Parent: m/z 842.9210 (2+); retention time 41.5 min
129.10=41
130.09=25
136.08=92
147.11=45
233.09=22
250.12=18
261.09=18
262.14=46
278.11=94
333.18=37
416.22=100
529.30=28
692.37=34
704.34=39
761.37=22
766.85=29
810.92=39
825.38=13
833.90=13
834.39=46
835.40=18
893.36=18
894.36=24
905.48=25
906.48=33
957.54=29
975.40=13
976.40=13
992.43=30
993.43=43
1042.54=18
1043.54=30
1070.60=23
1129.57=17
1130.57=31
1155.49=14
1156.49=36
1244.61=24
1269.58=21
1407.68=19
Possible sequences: {"DQM[Oxidation]SHLFNVAHTLR": "toss-up", "KWDFTALIDFWDK": "long shot"}
Another sequence also explains some of the peaks.
Assignments (best match): 810.92 [parent-64(2+)], 833.90 [parent-18(2+)], 834.39 [parent-17(2+)], 957.54 [y8], 1070.60 [y9]

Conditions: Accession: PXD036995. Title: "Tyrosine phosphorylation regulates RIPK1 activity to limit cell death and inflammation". Species: Homo sapiens. Cleaved with trypsin. Recorded with HCD fragmentation (instrument: Orbitrap Fusion).